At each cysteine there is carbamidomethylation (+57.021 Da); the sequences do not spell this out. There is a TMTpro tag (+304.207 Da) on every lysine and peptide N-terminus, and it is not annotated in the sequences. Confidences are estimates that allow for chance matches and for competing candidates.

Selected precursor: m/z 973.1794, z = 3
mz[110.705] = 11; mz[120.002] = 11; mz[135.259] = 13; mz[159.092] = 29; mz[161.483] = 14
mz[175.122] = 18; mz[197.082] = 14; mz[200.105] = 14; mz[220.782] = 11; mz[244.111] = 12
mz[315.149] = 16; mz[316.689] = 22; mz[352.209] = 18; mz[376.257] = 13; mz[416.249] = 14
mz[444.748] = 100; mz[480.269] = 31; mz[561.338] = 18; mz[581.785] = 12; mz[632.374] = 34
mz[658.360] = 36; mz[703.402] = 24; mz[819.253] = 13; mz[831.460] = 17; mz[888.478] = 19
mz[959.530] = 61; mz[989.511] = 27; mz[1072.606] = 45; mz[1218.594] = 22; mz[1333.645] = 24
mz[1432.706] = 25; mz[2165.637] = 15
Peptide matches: {"AQGAAQGAIWGAVVDTQNTEQTLQR": "99%"}
PTMs: only the fixed ones
Monoisotopic mass: 2916.5014 Da
Precursor mass error: +5.1 ppm
Intensity explained: 56%
Bonds covered: 13 of 24
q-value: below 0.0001
Taxon: Mus musculus
Labelled peaks: 159.09 -> immonium W, 175.12 -> y1, 200.11 -> int. AQ, 244.11 -> int. WG, 315.15 -> int. WGA, 376.26 -> b1, 561.34 -> b3, 632.37 -> b4, 703.40 -> b5, 831.46 -> b6, 888.48 -> b7, 959.53 -> b8, 989.51 -> y8, 1072.61 -> b9, 1218.59 -> y10, 1333.65 -> y11, 1432.71 -> y12

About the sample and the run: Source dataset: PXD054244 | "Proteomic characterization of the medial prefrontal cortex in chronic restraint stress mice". The sample originates from Mus musculus. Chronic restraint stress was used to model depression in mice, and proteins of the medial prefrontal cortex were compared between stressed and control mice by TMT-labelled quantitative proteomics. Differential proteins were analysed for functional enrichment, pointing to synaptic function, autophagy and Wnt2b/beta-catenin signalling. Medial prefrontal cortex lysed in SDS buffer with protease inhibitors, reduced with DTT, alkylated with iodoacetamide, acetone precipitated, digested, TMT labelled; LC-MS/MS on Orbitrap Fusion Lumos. Experimental condition: material: medial prefrontal cortex. Cleaved with trypsin. Acquisition was done on Orbitrap Fusion Lumos.